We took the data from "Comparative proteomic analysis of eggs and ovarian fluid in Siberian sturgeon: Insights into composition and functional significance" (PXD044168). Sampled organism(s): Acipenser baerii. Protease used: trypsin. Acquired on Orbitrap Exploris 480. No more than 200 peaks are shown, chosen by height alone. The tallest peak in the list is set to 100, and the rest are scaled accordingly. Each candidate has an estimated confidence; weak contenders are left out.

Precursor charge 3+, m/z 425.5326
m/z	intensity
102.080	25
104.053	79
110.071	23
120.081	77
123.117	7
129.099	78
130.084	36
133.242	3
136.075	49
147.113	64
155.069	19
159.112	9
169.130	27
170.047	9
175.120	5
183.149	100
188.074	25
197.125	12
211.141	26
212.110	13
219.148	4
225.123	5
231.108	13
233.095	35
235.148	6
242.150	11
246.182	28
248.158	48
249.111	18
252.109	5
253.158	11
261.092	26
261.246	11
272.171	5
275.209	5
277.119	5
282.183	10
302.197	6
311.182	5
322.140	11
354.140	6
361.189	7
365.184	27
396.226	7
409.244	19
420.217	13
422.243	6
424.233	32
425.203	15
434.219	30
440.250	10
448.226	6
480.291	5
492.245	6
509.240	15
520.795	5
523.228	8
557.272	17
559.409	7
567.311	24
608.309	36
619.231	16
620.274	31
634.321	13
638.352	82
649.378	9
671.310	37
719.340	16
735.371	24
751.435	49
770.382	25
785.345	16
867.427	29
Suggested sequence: MEFPVNHGDTK, firm, 99%
Modifications: none
Chemical formula: C55H83N15O18S
Theoretical neutral mass: 1273.5761 Da
Mass error: -0.1 ppm
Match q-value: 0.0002
Observed mass: 1273.576 Da
Residues whose order the peaks leave open: M1-E2, G8-D9
Assignments: 104.05 = M immonium; 120.08 = F immonium; 147.11 = y1+; 248.16 = y2+; 671.31 = y6+; 130.08 = y1-NH3+; 233.10 = a2+; 620.27 = internal PVNHGD; 434.22 = y8++; 867.43 = y8+; 261.09 = b2+; 770.38 = y7+; 110.07 = H immonium; 557.27 = y5+; 420.22 = y4+